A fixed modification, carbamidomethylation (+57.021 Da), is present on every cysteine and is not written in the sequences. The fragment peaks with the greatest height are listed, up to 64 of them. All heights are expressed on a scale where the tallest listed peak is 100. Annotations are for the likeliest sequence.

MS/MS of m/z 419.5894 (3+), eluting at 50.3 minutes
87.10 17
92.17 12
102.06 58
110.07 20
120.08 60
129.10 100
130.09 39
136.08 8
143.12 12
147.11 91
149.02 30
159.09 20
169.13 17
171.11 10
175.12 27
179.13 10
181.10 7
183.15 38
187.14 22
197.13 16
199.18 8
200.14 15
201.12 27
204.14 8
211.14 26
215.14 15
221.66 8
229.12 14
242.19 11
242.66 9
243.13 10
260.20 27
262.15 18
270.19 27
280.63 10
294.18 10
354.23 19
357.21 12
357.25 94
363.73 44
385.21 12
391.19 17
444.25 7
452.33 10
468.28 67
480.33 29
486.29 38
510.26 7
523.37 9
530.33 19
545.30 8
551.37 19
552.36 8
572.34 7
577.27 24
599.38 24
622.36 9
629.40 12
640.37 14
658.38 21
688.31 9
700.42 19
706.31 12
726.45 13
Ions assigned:
m/z 147.11: y1
m/z 260.20: y2
m/z 357.25: y3
m/z 179.13: y3^2
m/z 486.29: y4
m/z 599.38: y5
m/z 700.42: y6
m/z 572.34: y10^2
m/z 242.19: b2
m/z 357.21: b3
m/z 658.38: b6
m/z 129.10: y1-18
m/z 130.09: y1-17
m/z 468.28: y4-18
m/z 640.37: b6-18
m/z 444.25: internal KDLS
m/z 102.06: imm. E
Peptide: IKDLSTIEPLK
ID confidence: 65%
Next best: LKDISTLEPLK, 30%
The I/L forms fit the peaks equally well.
Observed mass: 1255.746 Da

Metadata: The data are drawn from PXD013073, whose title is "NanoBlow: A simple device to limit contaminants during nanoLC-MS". The biological material was derived from Mus musculus. Conditions of this sample: material: brain tryptic digest; dose: 100 ng peptide injected. Digestion enzyme: trypsin. The instrument in this experiment was Q Exactive; ions were fragmented by HCD.